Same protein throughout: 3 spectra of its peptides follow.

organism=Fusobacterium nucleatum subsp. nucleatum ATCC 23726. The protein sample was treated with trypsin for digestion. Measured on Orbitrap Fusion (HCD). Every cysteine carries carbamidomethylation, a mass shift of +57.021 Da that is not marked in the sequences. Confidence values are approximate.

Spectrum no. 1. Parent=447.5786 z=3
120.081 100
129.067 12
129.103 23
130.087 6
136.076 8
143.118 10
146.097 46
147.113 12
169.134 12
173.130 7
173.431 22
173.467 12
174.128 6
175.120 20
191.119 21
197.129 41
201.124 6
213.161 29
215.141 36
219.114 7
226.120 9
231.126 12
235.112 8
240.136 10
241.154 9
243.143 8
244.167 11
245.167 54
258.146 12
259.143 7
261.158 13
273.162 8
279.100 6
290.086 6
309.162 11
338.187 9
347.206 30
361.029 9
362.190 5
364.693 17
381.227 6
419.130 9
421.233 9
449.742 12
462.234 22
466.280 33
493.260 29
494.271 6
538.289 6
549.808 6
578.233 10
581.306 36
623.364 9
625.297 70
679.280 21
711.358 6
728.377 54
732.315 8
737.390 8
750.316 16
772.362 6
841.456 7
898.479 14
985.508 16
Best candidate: EILSGLFDKYR (0.99)
Matched peaks:
- 175.12: y1
- 338.19: y2
- 466.28: y3
- 581.31: y4
- 728.38: y5
- 364.69: y5(2+)
- 841.46: y6
- 421.23: y6(2+)
- 898.48: y7
- 449.74: y7(2+)
- 985.51: y8
- 493.26: y8(2+)
- 549.81: y9(2+)
- 711.36: y5-NH3
- 215.14: a2
- 240.14: internal LSG-H2O
- 258.15: internal LSG
- 120.08: imm. F
- 136.08: imm. Y

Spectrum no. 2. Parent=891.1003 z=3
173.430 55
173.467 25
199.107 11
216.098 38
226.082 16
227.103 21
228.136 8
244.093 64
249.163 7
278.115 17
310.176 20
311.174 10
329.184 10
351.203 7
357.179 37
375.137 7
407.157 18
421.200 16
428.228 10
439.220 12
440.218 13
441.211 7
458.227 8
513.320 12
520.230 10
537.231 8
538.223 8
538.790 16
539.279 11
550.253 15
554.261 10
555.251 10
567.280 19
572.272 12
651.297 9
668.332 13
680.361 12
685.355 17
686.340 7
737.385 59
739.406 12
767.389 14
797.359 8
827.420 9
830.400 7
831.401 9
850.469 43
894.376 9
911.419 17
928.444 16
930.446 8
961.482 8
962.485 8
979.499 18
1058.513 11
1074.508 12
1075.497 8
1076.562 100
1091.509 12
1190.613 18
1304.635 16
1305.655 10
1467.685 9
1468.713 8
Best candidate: NELTNLNEYLYNNPELGLQEYK (0.99)
Matched peaks:
- 310.18: y2
- 439.22: y3
- 567.28: y4
- 680.36: y5
- 737.39: y6
- 850.47: y7
- 979.50: y8
- 1076.56: y9
- 538.79: y9(2+)
- 1190.61: y10
- 1304.64: y11
- 244.09: b2
- 357.18: b3
- 458.23: b4
- 572.27: b5
- 685.36: b6
- 928.44: b8
- 1091.51: b9
- 550.25: y4-NH3
- 962.49: y8-NH3
- 226.08: b2-H2O
- 440.22: b4-H2O
- 554.26: b5-H2O
- 555.25: b5-NH3
- 668.33: b6-NH3
- 911.42: b8-NH3
- 216.10: a2
- 329.18: a3
- 199.11: internal PE-CO
- 227.10: internal PE
- 228.14: internal NL
- 278.12: internal YN
- 407.16: internal NEY

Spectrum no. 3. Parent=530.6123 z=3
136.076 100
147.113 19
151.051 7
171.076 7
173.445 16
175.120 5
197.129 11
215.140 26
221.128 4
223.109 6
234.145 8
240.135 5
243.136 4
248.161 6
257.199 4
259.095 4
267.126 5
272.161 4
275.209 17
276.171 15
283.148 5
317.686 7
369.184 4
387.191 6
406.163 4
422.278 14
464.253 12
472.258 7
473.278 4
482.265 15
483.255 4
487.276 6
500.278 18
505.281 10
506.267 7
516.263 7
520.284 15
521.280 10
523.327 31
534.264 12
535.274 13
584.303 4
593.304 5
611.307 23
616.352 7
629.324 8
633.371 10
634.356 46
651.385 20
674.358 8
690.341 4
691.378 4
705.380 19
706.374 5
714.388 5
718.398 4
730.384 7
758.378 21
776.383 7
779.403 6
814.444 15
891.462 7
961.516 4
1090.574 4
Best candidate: EIKEEFYQTFKK (0.99)
Matched peaks:
- 147.11: y1
- 275.21: y2
- 422.28: y3
- 523.33: y4
- 651.39: y5
- 814.44: y6
- 961.52: y7
- 1090.57: y8
- 674.36: y10(2+)
- 243.14: b2
- 500.28: b4
- 629.32: b5
- 776.38: b6
- 534.26: b8(2+)
- 257.20: y2-H2O
- 633.37: y5-H2O
- 634.36: y5-NH3
- 317.69: y5-NH3(2+)
- 472.26: y7-H2O(2+)
- 482.27: b4-H2O
- 483.26: b4-NH3
- 611.31: b5-H2O
- 758.38: b6-H2O
- 215.14: a2
- 259.10: internal EE
- 276.17: internal FK
- 387.19: internal KEE
- 406.16: internal EEF
- 505.28: internal QTFK
- 136.08: imm. Y

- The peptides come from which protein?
  Peptidase M20 domain-containing protein 2 (amaA, D5RD34).

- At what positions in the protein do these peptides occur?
  EILSGLFDKYR (6-16), NELTNLNEYLYNNPELGLQEYK (17-38), EIKEEFYQTFKK (381-392).

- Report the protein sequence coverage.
  Of the 392 residues in the protein, the peptides cover 45, or 11%.